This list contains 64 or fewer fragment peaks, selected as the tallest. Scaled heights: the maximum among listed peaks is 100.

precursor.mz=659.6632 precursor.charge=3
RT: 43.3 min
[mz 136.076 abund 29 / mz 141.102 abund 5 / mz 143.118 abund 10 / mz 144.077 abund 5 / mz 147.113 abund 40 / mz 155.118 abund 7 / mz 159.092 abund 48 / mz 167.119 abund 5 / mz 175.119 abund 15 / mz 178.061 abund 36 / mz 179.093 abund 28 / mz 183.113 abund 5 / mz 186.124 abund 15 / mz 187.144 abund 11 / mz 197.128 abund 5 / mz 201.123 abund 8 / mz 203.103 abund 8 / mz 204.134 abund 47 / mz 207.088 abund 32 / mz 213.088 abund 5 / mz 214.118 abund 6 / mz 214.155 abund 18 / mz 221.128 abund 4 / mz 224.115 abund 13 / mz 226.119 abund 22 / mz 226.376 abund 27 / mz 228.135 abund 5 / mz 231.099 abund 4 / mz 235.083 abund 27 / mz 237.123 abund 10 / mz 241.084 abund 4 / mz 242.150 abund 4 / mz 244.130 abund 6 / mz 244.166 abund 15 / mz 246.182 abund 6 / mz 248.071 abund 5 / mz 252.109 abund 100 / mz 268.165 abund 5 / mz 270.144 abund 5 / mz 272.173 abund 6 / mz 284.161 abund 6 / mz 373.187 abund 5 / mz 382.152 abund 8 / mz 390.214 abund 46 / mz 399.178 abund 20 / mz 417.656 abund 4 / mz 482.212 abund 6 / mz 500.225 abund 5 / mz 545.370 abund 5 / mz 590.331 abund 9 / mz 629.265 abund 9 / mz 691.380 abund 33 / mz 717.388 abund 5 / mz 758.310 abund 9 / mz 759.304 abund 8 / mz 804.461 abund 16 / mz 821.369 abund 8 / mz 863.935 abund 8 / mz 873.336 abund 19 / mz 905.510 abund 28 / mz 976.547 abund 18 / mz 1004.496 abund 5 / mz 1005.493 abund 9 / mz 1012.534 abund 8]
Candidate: (+57.02)-GHFTEEDKATITSLWGK
Reliability: moderate
Lower-ranked matches: GH(+57.02)FTEEDKATITSLWGK (very weak)
Too few site-determining ions to place the modification firmly.
Marked peaks (top candidate): [(147.113, "y1"), (204.134, "y2"), (390.214, "y3"), (590.331, "y5"), (691.380, "y6"), (804.461, "y7"), (905.510, "y8"), (976.547, "y9"), (252.109, "b2"), (399.178, "b3"), (500.225, "b4"), (629.265, "b5"), (758.310, "b6"), (873.336, "b7"), (186.124, "y2-H2O"), (373.187, "y3-NH3"), (482.212, "b4-H2O"), (224.115, "a2"), (183.113, "internal SL-H2O"), (201.123, "internal SL"), (203.103, "internal TE-CO"), (213.088, "internal TE-H2O"), (231.099, "internal TE"), (244.130, "internal DK"), (159.092, "imm(W)")]

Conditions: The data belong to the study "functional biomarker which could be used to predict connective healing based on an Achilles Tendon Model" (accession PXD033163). The sample material stems from Homo sapiens. The sample was digested using trypsin. Dissociation method: HCD.